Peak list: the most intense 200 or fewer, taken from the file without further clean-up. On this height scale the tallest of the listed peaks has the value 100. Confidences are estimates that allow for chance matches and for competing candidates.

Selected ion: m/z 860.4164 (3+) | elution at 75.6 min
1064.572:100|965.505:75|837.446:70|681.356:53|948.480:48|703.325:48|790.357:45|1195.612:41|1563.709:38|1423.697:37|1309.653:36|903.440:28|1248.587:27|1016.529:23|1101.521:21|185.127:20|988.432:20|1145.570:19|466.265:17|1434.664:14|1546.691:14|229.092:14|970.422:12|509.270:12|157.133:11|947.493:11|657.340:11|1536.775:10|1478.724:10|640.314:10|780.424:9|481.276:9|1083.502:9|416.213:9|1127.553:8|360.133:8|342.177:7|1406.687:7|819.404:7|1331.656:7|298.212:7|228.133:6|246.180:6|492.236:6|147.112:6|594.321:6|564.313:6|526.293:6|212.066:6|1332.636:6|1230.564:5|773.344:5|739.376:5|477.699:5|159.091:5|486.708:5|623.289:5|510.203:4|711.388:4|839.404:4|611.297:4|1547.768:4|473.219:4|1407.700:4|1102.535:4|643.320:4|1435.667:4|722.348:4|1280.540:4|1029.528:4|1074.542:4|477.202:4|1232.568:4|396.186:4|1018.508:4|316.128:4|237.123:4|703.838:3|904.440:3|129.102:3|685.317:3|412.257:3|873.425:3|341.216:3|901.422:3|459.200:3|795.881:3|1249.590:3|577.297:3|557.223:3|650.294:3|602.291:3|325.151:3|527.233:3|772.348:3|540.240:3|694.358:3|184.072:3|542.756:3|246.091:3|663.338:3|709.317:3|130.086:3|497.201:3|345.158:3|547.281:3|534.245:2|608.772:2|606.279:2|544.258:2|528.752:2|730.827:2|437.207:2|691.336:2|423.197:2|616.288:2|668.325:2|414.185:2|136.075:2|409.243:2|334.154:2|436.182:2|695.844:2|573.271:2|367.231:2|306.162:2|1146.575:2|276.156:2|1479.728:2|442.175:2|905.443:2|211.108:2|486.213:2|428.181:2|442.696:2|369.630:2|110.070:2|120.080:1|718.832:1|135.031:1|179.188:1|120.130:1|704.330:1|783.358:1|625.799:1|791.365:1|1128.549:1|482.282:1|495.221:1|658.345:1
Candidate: NNGGGHLNHSLFWELLSPNSEEK (prob. 99%)
PTMs: none
Formula: C113H167N33O37
Precursor error: +2.8 ppm
Intensity explained: 34%
Bond coverage: 14 of 22
Protein match: Superoxide dismutase [Mn/Fe] 1 (sodA, P0A0J1)
Species: Staphylococcus aureus
Residues the ladder does not order: G3-L7, N8-S10, S20-E21
Peak assignments: 703.325 -> y6+; 790.357 -> y7+; 1563.709 -> b14+; 903.440 -> y8+; 1248.587 -> b12+; 1016.529 -> y9+; 1101.521 -> b11+; 988.432 -> b10+; 1145.570 -> y10+; 1434.664 -> b13+; 1546.691 -> b14-NH3+; 229.092 -> b2+; 970.422 -> b10-H2O+; 1478.724 -> y12+; 1083.502 -> b11-H2O+; 1127.553 -> y10-H2O+; 1331.656 -> y11+; 492.236 -> y4+; 147.112 -> y1+; 212.066 -> b2-NH3+; 1230.564 -> b12-H2O+; 159.091 -> immonium W; 1435.667 -> b13+ 13C; 904.440 -> y8+ 13C; 129.102 -> y1-H2O+; 685.317 -> y6-H2O+; 1249.590 -> b12+ 13C; 557.223 -> int. PNSEE; 650.294 -> b7+; 772.348 -> y7-H2O+; 542.756 -> b11-NH3++; 709.317 -> b13-NH3++; 130.086 -> y1-NH3+; 606.279 -> y5+; 616.288 -> b12-NH3++; 1146.575 -> y10+ 13C; 276.156 -> y2+; 1479.728 -> y12+ 13C; 905.443 -> y8+ 13C2; 486.213 -> b10-NH3++; 442.696 -> b9-NH3++; 110.070 -> immonium H; 120.080 -> immonium F; 704.330 -> y6+ 13C; 791.365 -> y7+ 13C; 1128.549 -> y10-H2O+ 13C

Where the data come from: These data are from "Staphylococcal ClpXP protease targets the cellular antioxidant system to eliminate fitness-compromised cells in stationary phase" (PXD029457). Material from Staphylococcus aureus was analysed. Proteins were cut into peptides with trypsin. The spectra were recorded on Orbitrap Fusion Lumos.